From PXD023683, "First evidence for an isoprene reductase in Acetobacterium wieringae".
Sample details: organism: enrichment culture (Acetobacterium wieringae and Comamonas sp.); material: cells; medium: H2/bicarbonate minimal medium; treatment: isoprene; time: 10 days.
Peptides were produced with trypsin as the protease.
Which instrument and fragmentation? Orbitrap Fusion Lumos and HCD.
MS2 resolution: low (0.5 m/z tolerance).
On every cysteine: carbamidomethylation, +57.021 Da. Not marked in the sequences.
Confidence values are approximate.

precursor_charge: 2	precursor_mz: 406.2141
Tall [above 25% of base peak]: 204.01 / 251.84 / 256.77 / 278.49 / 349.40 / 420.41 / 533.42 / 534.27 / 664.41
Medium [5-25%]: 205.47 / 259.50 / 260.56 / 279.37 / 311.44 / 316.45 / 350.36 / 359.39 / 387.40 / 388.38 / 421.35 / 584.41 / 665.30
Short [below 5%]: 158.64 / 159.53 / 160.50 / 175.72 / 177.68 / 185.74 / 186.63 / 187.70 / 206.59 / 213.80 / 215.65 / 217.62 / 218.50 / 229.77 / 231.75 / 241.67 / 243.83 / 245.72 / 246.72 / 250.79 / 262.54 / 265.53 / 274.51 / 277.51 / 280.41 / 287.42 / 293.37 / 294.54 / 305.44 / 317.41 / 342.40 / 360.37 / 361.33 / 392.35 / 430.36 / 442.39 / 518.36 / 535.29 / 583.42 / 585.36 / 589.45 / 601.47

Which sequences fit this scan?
{"FMLAAMK": 0.99}

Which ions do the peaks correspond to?
y2 (278.49), y3 (349.40), y3 13C (350.36), y4 (420.41), y4 13C (421.35), y5 (533.42), y5 13C (534.27), y6 (664.41)

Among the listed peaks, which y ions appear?
y2, y3, y4, y5 and y6.